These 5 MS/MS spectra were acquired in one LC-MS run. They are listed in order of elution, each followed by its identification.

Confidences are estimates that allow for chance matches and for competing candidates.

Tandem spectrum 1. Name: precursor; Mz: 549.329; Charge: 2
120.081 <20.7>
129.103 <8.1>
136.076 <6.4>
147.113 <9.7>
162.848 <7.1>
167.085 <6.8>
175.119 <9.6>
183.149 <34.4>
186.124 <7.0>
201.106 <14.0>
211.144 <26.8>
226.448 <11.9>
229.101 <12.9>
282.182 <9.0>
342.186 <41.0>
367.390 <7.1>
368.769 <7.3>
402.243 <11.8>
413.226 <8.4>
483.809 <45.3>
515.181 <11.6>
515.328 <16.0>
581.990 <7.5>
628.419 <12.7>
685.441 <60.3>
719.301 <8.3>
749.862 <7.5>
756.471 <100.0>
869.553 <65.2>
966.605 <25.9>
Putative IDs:
* MPLAGLILNR (0.99)
Calculated monoisotopic mass: 1096.6427 Da
Bond coverage: 8 of 9
Order not shown by the fragments: L8-N9
Fragment assignments:
120.081 <20.7> <n/a>
129.103 <8.1> <n/a>
136.076 <6.4> <n/a>
147.113 <9.7> <n/a>
162.848 <7.1> <n/a>
167.085 <6.8> <n/a>
175.119 <9.6> <y1>
183.149 <34.4> <int PL-CO>
186.124 <7.0> <n/a>
201.106 <14.0> <a2>
211.144 <26.8> <int PL>
226.448 <11.9> <n/a>
229.101 <12.9> <b2>
282.182 <9.0> <int PLA>
342.186 <41.0> <b3>
367.390 <7.1> <n/a>
368.769 <7.3> <n/a>
402.243 <11.8> <y3>
413.226 <8.4> <b4>
483.809 <45.3> <y9^2>
515.181 <11.6> <n/a>
515.328 <16.0> <y4>
581.990 <7.5> <n/a>
628.419 <12.7> <y5>
685.441 <60.3> <y6>
719.301 <8.3> <n/a>
749.862 <7.5> <n/a>
756.471 <100.0> <y7>
869.553 <65.2> <y8>
966.605 <25.9> <y9>

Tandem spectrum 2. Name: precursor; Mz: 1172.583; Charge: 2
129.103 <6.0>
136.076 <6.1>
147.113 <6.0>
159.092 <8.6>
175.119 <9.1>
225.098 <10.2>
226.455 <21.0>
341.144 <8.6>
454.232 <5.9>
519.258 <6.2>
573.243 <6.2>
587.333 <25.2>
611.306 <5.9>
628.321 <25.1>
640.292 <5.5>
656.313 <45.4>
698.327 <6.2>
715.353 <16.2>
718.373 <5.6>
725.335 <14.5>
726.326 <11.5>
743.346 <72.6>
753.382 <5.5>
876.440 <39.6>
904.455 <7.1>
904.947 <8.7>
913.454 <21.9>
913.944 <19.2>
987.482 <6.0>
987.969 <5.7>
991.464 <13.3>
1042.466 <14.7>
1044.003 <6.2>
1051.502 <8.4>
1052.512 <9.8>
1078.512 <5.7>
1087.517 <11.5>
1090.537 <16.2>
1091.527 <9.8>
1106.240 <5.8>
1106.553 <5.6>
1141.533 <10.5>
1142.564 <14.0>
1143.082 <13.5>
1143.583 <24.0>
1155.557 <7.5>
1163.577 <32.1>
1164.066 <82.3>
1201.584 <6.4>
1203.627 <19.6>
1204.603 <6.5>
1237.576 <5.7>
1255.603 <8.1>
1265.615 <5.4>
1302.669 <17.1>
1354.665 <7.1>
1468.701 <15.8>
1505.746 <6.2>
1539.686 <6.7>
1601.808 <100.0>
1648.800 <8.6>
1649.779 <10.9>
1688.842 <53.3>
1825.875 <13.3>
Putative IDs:
* GISNFHSPSDVIVDASMPAMIR (0.90)
Calculated monoisotopic mass: 2343.1351 Da
Bond coverage: 13 of 21
Order not shown by the fragments: G1-I2, N4-F5, P8-D10, A15-S16, P18-I21
Fragment assignments:
129.103 <6.0> <n/a>
136.076 <6.1> <n/a>
147.113 <6.0> <n/a>
159.092 <8.6> <n/a>
175.119 <9.1> <y1>
225.098 <10.2> <int HS>
226.455 <21.0> <n/a>
341.144 <8.6> <n/a>
454.232 <5.9> <n/a>
519.258 <6.2> <b5>
573.243 <6.2> <n/a>
587.333 <25.2> <y5>
611.306 <5.9> <n/a>
628.321 <25.1> <a6>
640.292 <5.5> <n/a>
656.313 <45.4> <b6>
698.327 <6.2> <n/a>
715.353 <16.2> <a7>
718.373 <5.6> <y6>
725.335 <14.5> <b7-H2O>
726.326 <11.5> <b7-NH3>
743.346 <72.6> <b7>
753.382 <5.5> <n/a>
876.440 <39.6> <y8>
904.455 <7.1> <y17-H2O^2>
904.947 <8.7> <y17-NH3^2>
913.454 <21.9> <y17^2>
913.944 <19.2> <n/a>
987.482 <6.0> <n/a>
987.969 <5.7> <n/a>
991.464 <13.3> <y9>
1042.466 <14.7> <b10>
1044.003 <6.2> <y19^2>
1051.502 <8.4> <n/a>
1052.512 <9.8> <n/a>
1078.512 <5.7> <y20-H2O^2>
1087.517 <11.5> <y20^2>
1090.537 <16.2> <y10>
1091.527 <9.8> <n/a>
1106.240 <5.8> <n/a>
1106.553 <5.6> <n/a>
1141.533 <10.5> <b11>
1142.564 <14.0> <n/a>
1143.082 <13.5> <n/a>
1143.583 <24.0> <n/a>
1155.557 <7.5> <n/a>
1163.577 <32.1> <precursor-H2O^2>
1164.066 <82.3> <precursor-NH3^2>
1201.584 <6.4> <n/a>
1203.627 <19.6> <y11>
1204.603 <6.5> <n/a>
1237.576 <5.7> <b12-NH3>
1255.603 <8.1> <n/a>
1265.615 <5.4> <n/a>
1302.669 <17.1> <y12>
1354.665 <7.1> <n/a>
1468.701 <15.8> <b14>
1505.746 <6.2> <n/a>
1539.686 <6.7> <n/a>
1601.808 <100.0> <y15>
1648.800 <8.6> <n/a>
1649.779 <10.9> <n/a>
1688.842 <53.3> <y16>
1825.875 <13.3> <y17>

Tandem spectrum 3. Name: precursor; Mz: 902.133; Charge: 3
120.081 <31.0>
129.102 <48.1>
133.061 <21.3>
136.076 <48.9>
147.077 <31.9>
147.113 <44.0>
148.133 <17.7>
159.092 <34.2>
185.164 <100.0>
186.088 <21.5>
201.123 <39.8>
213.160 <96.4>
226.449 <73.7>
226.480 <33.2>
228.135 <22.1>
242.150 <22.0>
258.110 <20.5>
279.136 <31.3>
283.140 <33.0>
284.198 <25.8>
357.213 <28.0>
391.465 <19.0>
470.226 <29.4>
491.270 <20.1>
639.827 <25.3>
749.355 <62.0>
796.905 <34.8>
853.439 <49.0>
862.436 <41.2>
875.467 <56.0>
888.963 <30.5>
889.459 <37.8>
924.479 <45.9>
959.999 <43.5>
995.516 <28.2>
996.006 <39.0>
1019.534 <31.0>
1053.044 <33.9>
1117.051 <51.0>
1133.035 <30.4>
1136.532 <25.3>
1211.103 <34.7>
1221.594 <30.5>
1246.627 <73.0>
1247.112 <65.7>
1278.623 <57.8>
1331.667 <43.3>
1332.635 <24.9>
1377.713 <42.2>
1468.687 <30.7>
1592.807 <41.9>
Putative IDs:
* VIASTGADAAAALSGAVGAMSGPLHGGAPAR (0.90)
Calculated monoisotopic mass: 2703.3762 Da
Bond coverage: 14 of 30
Order not shown by the fragments: V1-I2, S4-T5, G6-A7, S14-A16, A19-M20, S21-R31
Fragment assignments:
120.081 <31.0> <n/a>
129.102 <48.1> <n/a>
133.061 <21.3> <n/a>
136.076 <48.9> <n/a>
147.077 <31.9> <n/a>
147.113 <44.0> <n/a>
148.133 <17.7> <n/a>
159.092 <34.2> <n/a>
185.164 <100.0> <a2>
186.088 <21.5> <int GGA>
201.123 <39.8> <int LS>
213.160 <96.4> <b2>
226.449 <73.7> <n/a>
226.480 <33.2> <n/a>
228.135 <22.1> <int GAV>
242.150 <22.0> <n/a>
258.110 <20.5> <int ADA>
279.136 <31.3> <n/a>
283.140 <33.0> <int GGAP>
284.198 <25.8> <b3>
357.213 <28.0> <n/a>
391.465 <19.0> <n/a>
470.226 <29.4> <n/a>
491.270 <20.1> <n/a>
639.827 <25.3> <y14^2>
749.355 <62.0> <n/a>
796.905 <34.8> <y18^2>
853.439 <49.0> <y19^2>
862.436 <41.2> <n/a>
875.467 <56.0> <n/a>
888.963 <30.5> <y20^2>
889.459 <37.8> <y20^2+i>
924.479 <45.9> <y21^2>
959.999 <43.5> <y22^2>
995.516 <28.2> <y23^2>
996.006 <39.0> <n/a>
1019.534 <31.0> <y11>
1053.044 <33.9> <y24^2>
1117.051 <51.0> <y26^2>
1133.035 <30.4> <n/a>
1136.532 <25.3> <n/a>
1211.103 <34.7> <y28^2>
1221.594 <30.5> <y13>
1246.627 <73.0> <y29^2>
1247.112 <65.7> <n/a>
1278.623 <57.8> <y14>
1331.667 <43.3> <n/a>
1332.635 <24.9> <n/a>
1377.713 <42.2> <y15>
1468.687 <30.7> <n/a>
1592.807 <41.9> <y18>

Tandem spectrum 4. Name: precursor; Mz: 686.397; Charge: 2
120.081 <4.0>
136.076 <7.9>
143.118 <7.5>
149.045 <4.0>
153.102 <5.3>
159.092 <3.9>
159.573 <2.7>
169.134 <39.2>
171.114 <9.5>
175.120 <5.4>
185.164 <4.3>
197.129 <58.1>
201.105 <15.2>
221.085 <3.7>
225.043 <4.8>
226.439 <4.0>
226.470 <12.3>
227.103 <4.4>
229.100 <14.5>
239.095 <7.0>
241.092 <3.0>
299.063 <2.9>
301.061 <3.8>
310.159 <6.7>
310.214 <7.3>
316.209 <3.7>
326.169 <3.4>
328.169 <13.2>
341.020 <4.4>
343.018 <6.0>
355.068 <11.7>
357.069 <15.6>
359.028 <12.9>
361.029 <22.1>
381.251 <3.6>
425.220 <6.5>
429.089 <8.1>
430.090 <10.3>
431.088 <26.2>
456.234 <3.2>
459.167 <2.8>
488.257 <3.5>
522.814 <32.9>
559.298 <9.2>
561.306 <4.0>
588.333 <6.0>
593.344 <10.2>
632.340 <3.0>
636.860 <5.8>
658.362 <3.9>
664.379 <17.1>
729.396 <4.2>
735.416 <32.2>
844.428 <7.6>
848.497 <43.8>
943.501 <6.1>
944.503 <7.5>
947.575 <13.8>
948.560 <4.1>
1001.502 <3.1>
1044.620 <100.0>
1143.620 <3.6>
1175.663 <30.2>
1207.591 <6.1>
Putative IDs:
* VPMPVIAASLFAR (0.99)
Calculated monoisotopic mass: 1370.7744 Da
Bond coverage: 9 of 12
Order not shown by the fragments: S9-A12
Fragment assignments:
120.081 <4.0> <imm. F>
136.076 <7.9> <n/a>
143.118 <7.5> <n/a>
149.045 <4.0> <n/a>
153.102 <5.3> <n/a>
159.092 <3.9> <n/a>
159.573 <2.7> <n/a>
169.134 <39.2> <a2>
171.114 <9.5> <n/a>
175.120 <5.4> <y1>
185.164 <4.3> <n/a>
197.129 <58.1> <b2>
201.105 <15.2> <int PM-CO>
221.085 <3.7> <n/a>
225.043 <4.8> <n/a>
226.439 <4.0> <n/a>
226.470 <12.3> <n/a>
227.103 <4.4> <n/a>
229.100 <14.5> <int PM>
239.095 <7.0> <n/a>
241.092 <3.0> <n/a>
299.063 <2.9> <n/a>
301.061 <3.8> <n/a>
310.159 <6.7> <b3-H2O>
310.214 <7.3> <int PVI>
316.209 <3.7> <n/a>
326.169 <3.4> <n/a>
328.169 <13.2> <b3>
341.020 <4.4> <n/a>
343.018 <6.0> <n/a>
355.068 <11.7> <n/a>
357.069 <15.6> <n/a>
359.028 <12.9> <n/a>
361.029 <22.1> <n/a>
381.251 <3.6> <int PVIA>
425.220 <6.5> <b4>
429.089 <8.1> <n/a>
430.090 <10.3> <n/a>
431.088 <26.2> <n/a>
456.234 <3.2> <n/a>
459.167 <2.8> <n/a>
488.257 <3.5> <n/a>
522.814 <32.9> <y10^2>
559.298 <9.2> <n/a>
561.306 <4.0> <n/a>
588.333 <6.0> <y11^2>
593.344 <10.2> <y5>
632.340 <3.0> <n/a>
636.860 <5.8> <y12^2>
658.362 <3.9> <n/a>
664.379 <17.1> <y6>
729.396 <4.2> <n/a>
735.416 <32.2> <y7>
844.428 <7.6> <n/a>
848.497 <43.8> <y8>
943.501 <6.1> <n/a>
944.503 <7.5> <n/a>
947.575 <13.8> <y9>
948.560 <4.1> <n/a>
1001.502 <3.1> <n/a>
1044.620 <100.0> <y10>
1143.620 <3.6> <n/a>
1175.663 <30.2> <y11>
1207.591 <6.1> <n/a>

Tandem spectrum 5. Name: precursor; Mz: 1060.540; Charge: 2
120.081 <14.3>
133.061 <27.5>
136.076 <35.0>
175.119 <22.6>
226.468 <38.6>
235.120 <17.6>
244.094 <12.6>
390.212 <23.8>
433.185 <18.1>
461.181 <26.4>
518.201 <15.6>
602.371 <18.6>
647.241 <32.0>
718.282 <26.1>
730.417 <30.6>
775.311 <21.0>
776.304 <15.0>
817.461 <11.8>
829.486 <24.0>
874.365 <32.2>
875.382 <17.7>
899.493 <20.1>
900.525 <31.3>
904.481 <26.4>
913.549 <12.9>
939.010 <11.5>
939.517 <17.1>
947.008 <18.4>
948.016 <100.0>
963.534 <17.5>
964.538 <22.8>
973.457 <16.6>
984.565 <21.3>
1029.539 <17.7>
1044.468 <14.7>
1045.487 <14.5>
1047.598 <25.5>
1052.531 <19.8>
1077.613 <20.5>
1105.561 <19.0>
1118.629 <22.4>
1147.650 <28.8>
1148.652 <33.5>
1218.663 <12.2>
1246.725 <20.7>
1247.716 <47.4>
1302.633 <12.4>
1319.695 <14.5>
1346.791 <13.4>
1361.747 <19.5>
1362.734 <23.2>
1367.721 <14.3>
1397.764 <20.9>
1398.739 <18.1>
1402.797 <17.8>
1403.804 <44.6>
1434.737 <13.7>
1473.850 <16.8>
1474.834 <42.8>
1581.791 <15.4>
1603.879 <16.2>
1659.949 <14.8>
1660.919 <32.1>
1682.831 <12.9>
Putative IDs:
* (pyro)-QDPHGEAGVVAIFSEALLAGR (0.99)
Calculated monoisotopic mass: 2119.0698 Da
Bond coverage: 10 of 20
Order not shown by the fragments: Q1-H4, F13-G20
Fragment assignments:
120.081 <14.3> <imm. F>
133.061 <27.5> <n/a>
136.076 <35.0> <n/a>
175.119 <22.6> <y1>
226.468 <38.6> <n/a>
235.120 <17.6> <n/a>
244.094 <12.6> <n/a>
390.212 <23.8> <n/a>
433.185 <18.1> <a4>
461.181 <26.4> <b4>
518.201 <15.6> <b5>
602.371 <18.6> <n/a>
647.241 <32.0> <b6>
718.282 <26.1> <b7>
730.417 <30.6> <n/a>
775.311 <21.0> <b8>
776.304 <15.0> <n/a>
817.461 <11.8> <n/a>
829.486 <24.0> <n/a>
874.365 <32.2> <b9>
875.382 <17.7> <n/a>
899.493 <20.1> <n/a>
900.525 <31.3> <n/a>
904.481 <26.4> <n/a>
913.549 <12.9> <n/a>
939.010 <11.5> <y19-NH3^2>
939.517 <17.1> <y19-NH3^2+i>
947.008 <18.4> <n/a>
948.016 <100.0> <n/a>
963.534 <17.5> <y9>
964.538 <22.8> <n/a>
973.457 <16.6> <n/a>
984.565 <21.3> <n/a>
1029.539 <17.7> <n/a>
1044.468 <14.7> <b11>
1045.487 <14.5> <n/a>
1047.598 <25.5> <n/a>
1052.531 <19.8> <n/a>
1077.613 <20.5> <n/a>
1105.561 <19.0> <n/a>
1118.629 <22.4> <n/a>
1147.650 <28.8> <y11>
1148.652 <33.5> <y11+i>
1218.663 <12.2> <n/a>
1246.725 <20.7> <y12>
1247.716 <47.4> <n/a>
1302.633 <12.4> <n/a>
1319.695 <14.5> <n/a>
1346.791 <13.4> <n/a>
1361.747 <19.5> <n/a>
1362.734 <23.2> <n/a>
1367.721 <14.3> <n/a>
1397.764 <20.9> <n/a>
1398.739 <18.1> <n/a>
1402.797 <17.8> <y14>
1403.804 <44.6> <n/a>
1434.737 <13.7> <n/a>
1473.850 <16.8> <y15>
1474.834 <42.8> <n/a>
1581.791 <15.4> <n/a>
1603.879 <16.2> <n/a>
1659.949 <14.8> <n/a>
1660.919 <32.1> <n/a>
1682.831 <12.9> <n/a>

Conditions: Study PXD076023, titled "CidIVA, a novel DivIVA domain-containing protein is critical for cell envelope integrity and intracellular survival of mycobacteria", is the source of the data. Sample details: organism: Mycobacterium smegmatis; material: cell lysate immunoprecipitate; treatment: anti-FLAG pull-down; time: 12 h growth. Proteins were subjected to digestion with trypsin. The instrument was orbitrap, and the fragmentation method was HCD.